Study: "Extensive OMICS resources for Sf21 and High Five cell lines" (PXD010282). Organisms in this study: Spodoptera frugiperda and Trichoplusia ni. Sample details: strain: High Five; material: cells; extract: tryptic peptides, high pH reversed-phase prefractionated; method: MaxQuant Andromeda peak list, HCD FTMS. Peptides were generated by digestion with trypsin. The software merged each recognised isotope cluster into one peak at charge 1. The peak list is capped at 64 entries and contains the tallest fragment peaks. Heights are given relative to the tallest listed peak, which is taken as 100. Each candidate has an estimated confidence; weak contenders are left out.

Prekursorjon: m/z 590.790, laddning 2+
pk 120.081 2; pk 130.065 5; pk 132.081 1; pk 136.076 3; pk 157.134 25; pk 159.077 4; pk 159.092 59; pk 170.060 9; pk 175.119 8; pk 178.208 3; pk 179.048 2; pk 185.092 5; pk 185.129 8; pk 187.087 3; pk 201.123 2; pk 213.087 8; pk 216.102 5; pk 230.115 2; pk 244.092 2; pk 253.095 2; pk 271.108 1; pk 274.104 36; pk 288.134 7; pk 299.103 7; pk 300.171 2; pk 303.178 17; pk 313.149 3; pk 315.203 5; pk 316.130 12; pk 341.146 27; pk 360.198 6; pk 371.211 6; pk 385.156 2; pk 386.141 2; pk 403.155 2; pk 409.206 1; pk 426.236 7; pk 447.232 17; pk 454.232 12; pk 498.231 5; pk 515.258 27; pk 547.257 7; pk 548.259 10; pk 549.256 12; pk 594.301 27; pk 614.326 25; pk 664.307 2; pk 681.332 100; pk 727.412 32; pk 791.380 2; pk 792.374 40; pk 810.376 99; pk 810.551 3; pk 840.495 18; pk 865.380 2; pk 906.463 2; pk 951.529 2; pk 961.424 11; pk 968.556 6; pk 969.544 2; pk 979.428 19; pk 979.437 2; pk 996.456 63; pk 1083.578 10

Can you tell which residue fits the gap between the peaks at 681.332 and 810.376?
Here the gap is 129.044, a match for glutamate (E) with its residue mass of 129.043.

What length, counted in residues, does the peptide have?
Its length is 10 residues.

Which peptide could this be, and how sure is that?
ALWESFSANR
Confidence in the match: near certain, 99%

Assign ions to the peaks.
120.081 is Imm-F | 157.134 is a2 | 159.077 is int. SA | 159.092 is Imm-W | 175.119 is y1 | 185.129 is b2 | 288.134 is int. WE-CO | 300.171 is int. LW | 316.130 is int. WE | 360.198 is y3 | 371.211 is b3 | 447.232 is y4 | 594.301 is y5 | 664.307 is y6-NH3 | 681.332 is y6 | 810.376 is y7 | 979.428 is y8-NH3 | 996.456 is y8

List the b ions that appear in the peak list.
b2 and b3.

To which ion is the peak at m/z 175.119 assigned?
The peak at m/z 175.119 belongs to y1, i.e. the last residue (R), charge 1+.

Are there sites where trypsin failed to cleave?
The peptide contains none.